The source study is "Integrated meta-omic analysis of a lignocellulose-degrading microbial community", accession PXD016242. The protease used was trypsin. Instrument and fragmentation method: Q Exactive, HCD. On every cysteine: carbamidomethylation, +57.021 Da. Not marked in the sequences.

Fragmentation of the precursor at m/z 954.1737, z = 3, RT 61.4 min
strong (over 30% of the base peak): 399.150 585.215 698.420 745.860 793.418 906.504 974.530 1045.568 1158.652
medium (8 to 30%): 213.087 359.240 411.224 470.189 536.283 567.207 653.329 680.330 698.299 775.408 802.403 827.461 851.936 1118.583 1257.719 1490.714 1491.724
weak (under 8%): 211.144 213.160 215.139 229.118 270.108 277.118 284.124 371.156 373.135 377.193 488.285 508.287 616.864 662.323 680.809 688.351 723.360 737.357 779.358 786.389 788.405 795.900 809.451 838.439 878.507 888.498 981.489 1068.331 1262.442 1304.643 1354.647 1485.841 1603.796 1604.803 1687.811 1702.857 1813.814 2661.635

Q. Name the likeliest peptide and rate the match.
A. IGEVHGSIIPDGEADLVLAFEPLEAIR 0.99

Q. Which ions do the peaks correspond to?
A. internal-IP 211.144 | internal-PD 213.087 | internal-LV 213.160 | internal-EV 229.118 | internal-PDG 270.108 | internal-FE 277.118 | y3 359.240 | internal-DGEA 373.135 | internal-PDGE 399.150 | internal-PLEA 411.224 | internal-PDGEA 470.189 | y4 488.285 | a5 508.287 | b5 536.283 | internal-PDGEAD 585.215 | b7-H2O 662.323 | b7 680.330 | b14 2+ 688.351 | y6 698.420 | b15 2+ 745.860 | b8-H2O 775.408 | b8 793.418 | b16 2+ 802.403 | y7-H2O 809.451 | y7 827.461 | b17 2+ 851.936 | a9 878.507 | b9-H2O 888.498 | b9 906.504 | y8 974.530 | y9 1045.568 | b11 1118.583 | y10 1158.652 | y11 1257.719 | b13 1304.643 | y13 1485.841 | b15 1490.714 | b15 isotope 1491.724 | b16 1603.796 | b16 isotope 1604.803 | b17 1702.857

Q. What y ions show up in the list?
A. y3, y4, y6, y7, y8, y9, y10, y11 and y13.

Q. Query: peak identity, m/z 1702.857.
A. Ion: b17. m/z: 1702.857. Corresponds to the first 17 residues (IGEVHGSIIPDGEADLV), charge 1+.

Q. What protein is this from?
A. Indolepyruvate oxidoreductase subunit IorB (iorB, O27881, Methanothermobacter thermautotrophicus), residues 54 to 80.